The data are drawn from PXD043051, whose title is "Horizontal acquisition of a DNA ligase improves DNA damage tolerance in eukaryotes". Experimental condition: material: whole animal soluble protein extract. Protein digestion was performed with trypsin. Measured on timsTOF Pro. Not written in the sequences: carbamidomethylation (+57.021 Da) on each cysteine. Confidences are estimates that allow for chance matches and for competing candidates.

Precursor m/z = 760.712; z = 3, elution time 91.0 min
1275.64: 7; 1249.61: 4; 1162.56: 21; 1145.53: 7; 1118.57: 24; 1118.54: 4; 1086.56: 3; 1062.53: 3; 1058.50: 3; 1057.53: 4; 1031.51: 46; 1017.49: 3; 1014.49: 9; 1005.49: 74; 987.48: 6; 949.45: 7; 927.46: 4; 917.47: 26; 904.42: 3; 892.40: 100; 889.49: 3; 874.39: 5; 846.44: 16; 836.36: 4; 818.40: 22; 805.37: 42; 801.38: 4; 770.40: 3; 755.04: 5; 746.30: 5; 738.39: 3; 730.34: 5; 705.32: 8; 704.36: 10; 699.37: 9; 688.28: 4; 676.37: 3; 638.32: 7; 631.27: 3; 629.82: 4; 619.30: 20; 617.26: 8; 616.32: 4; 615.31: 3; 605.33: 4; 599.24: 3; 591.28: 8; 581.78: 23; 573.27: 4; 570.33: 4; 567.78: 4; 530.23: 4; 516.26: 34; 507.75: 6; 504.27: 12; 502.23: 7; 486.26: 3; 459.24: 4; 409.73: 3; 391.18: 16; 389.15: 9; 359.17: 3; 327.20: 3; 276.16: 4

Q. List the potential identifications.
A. NVLKDEFANMLISWDIDEK - confident

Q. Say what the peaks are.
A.
276.16: y2
327.20: b3
359.17: int(NML)
389.15: int(SWD)
391.18: y3
459.24: b8++
486.26: y4-H2O
502.23: int(ISWD)
504.27: y4
507.75: b9-NH3++
516.26: b9++
530.23: int(WDID)
570.33: b5
573.27: b10-NH3++
581.78: b10++
619.30: y5
629.82: b11-NH3++
638.32: b11++
699.37: b6
738.39: b13++
755.04: precursor-NH3+++
805.37: y6
846.44: b7
874.39: y7-H2O
892.40: y7
904.42: y15-H2O++
917.47: b8
987.48: y8-H2O
1005.49: y8
1014.49: b9-NH3
1031.51: b9
1058.50: b18-H2O++
1118.57: y9
1145.53: b10-NH3
1162.56: b10
1249.61: y10
1275.64: b11

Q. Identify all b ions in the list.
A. b3, b5, b6, b7, b8, b9, b10, b11 and b13.